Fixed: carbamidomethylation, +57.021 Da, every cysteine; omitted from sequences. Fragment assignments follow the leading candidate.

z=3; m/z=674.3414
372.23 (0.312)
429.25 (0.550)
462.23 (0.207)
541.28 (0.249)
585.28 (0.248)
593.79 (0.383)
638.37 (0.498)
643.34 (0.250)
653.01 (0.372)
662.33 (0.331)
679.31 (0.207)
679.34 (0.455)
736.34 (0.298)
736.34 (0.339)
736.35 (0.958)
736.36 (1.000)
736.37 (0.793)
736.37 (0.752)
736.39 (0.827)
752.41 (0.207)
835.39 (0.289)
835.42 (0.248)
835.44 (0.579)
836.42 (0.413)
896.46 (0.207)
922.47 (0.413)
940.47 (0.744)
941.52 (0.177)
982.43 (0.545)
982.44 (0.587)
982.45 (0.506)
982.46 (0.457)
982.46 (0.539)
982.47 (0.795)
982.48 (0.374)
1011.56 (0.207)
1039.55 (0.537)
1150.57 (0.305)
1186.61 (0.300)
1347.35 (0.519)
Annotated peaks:
372.23 → y_3
429.25 → y_4
462.23 → b_9-NH3 2+
541.28 → y_10 2+
585.28 → b_11-NH3 2+
593.79 → b_11 2+
638.37 → b_6
643.34 → b_12 2+
653.01 → prec-CH4SO 3+
662.33 → y_6-NH3
679.34 → y_6
736.36 → y_7
752.41 → b_7
835.44 → y_8
922.47 → b_9-H2O
940.47 → b_9
982.46 → y_9
1039.55 → b_10
1186.61 → b_11
Possible sequences:
  GPIRVDNSTVM[+15.9949]VGSYGPQK (confidence 0.99)
PTMs: oxidation on M11; Chemical formula: C86H141N25O29S; Calculated monoisotopic mass: 2020.0048 Da; Error: -1.2 ppm; Cleavages seen: 9 of 18; Taxon: Fasciola hepatica; Order not shown by the fragments: G1-D6, S8-T9, S14-Y15, P17-K19

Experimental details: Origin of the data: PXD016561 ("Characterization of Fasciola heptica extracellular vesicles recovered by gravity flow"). The origin of the sample is Fasciola hepatica. Digestion was done with trypsin.